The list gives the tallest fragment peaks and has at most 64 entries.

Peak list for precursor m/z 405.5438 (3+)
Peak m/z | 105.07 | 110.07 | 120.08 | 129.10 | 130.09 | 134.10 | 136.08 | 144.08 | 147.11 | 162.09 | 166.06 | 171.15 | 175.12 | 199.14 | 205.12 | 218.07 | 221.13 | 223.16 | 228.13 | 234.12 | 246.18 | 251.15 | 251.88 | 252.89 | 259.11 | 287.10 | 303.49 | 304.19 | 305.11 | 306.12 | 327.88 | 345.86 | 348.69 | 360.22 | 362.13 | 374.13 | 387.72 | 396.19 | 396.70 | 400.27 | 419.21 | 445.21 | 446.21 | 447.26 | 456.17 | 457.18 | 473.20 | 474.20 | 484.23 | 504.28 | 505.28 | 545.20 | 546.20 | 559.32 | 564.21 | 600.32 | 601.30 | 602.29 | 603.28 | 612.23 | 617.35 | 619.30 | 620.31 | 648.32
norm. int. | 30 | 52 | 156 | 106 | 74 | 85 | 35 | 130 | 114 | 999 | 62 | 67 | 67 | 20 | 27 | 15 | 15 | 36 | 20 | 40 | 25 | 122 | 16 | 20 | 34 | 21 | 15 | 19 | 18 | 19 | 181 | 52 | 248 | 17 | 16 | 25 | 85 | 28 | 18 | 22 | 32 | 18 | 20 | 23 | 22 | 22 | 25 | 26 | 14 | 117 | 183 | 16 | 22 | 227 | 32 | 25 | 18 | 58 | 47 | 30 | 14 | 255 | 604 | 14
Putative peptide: not identified
Observed mass: 1213.610 Da

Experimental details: The sample was taken from Cohnella sp. The sample: strain: 56 VKM B-36720; genome: JAZDQE000000000; material: culture supernatant (secretome); extract: in-gel tryptic digest. The protease used was trypsin. How were the spectra acquired? On Q Exactive HF, using HCD.